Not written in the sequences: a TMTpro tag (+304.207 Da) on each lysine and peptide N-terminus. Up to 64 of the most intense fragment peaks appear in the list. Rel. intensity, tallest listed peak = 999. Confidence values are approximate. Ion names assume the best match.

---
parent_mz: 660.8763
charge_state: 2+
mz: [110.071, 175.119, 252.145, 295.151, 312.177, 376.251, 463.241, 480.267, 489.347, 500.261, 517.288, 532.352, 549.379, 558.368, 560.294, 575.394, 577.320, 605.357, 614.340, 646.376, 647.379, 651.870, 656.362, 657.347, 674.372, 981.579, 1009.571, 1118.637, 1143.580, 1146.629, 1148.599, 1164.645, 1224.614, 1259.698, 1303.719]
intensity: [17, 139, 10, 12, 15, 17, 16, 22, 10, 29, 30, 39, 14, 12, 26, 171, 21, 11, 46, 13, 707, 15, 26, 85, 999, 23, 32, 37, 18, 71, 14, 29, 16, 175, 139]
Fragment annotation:
- 175.119: y1 +R
- 312.177: y2 +H
- 480.267: y4 +PA
- 577.320: y5 +P
- 674.372: y6 +P
- 376.251: b1 +A
- 532.352: b2 +R
- 647.379: b3 +D
- 1009.571: b7
- 1146.629: b8 +H
- 295.151: y2-17
- 463.241: y4-17
- 560.294: y5-17
- 657.347: y6-17
- 981.579: a7
- 1118.637: a8
- 651.870: parent-18^2+
- 500.261: int PPPAH
- 110.071: immonium H
Candidate: ARDPPPAHR - high
PTMs: only the fixed ones
Chemical formula: C51[13C]7H94N18[15N]2O15
Precursor error: -0.2 ppm
Explained intensity: 76%
Bond coverage: 7 of 8
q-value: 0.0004
Taxon: Mus musculus
Order not shown by the fragments: P6-A7

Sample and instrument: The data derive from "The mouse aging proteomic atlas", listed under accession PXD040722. The sample under study is from Mus musculus. Sample details: strain: C57BL/6J; genotype: wild type; mixed in run: ages 6, 15, 24 and 30 months. The peptides come from proteins digested with trypsin. Spectrometer: Orbitrap Fusion Lumos.